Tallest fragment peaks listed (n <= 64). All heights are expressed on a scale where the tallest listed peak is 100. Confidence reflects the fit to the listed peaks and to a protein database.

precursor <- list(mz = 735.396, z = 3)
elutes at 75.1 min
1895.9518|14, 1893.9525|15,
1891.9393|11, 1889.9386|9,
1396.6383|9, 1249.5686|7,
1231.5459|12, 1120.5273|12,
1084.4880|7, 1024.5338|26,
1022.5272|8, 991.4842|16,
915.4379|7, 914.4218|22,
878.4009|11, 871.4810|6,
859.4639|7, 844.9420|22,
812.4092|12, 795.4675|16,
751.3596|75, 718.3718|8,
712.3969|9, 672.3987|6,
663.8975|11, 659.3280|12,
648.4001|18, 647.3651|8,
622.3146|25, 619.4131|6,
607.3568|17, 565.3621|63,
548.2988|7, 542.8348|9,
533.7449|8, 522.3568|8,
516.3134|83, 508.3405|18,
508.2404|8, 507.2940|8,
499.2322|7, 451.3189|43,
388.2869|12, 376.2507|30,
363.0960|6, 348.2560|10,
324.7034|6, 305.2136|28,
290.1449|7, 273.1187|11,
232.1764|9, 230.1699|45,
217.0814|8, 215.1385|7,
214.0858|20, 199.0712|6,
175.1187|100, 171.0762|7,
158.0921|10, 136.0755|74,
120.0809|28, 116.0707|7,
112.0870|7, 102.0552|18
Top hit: (tmtpro)-AK(tmtpro)FEELC(cam)SDLLDR
Estimated confidence: probable, 90%
Could also be: none close
Bond coverage: 10 of 12
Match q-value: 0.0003
Measured neutral mass: 2203.166 Da
Peak identities: 102.06 -> E immonium, 112.09 -> R-NH3 immonium, 120.08 -> F immonium, 158.09 -> y_1-NH3, 175.12 -> y_1, 273.12 -> y_2-NH3, 290.14 -> y_2, 305.21 -> cleaved tag, 348.26 -> a_1, 363.10 -> int(C(cam)SD), 376.25 -> b_1, 516.31 -> y_4, 542.83 -> b_4(2+), 607.36 -> b_5(2+), 663.90 -> b_6(2+), 718.37 -> y_6, 844.94 -> b_9(2+), 878.40 -> y_7, 991.48 -> y_8, 1120.53 -> y_9, 1249.57 -> y_10, 1396.64 -> y_11
Likely co-fragmented peptide: (tmtpro)-AMDEYTSEIFM(ox)GGK(tmtpro) (3+, m/z 735.03): 451.32 -> y_1, 507.29 -> b_2, 508.34 -> y_2, 565.36 -> y_3, 622.31 -> b_3, 712.40 -> y_4, 751.36 -> b_4, 859.46 -> y_5, 914.42 -> b_5, 1231.55 -> b_8

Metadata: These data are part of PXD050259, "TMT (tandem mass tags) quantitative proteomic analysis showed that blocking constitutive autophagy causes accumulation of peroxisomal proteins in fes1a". Sample source (organism): Arabidopsis thaliana. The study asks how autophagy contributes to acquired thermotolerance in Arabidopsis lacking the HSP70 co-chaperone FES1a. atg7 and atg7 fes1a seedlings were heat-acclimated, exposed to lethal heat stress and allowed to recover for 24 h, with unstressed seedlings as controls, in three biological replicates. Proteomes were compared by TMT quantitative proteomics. Sample details: material: seedlings; medium: MS solid medium. Peptides were produced with trypsin as the protease. Mass spectrometer Q Exactive HF, fragmentation HCD.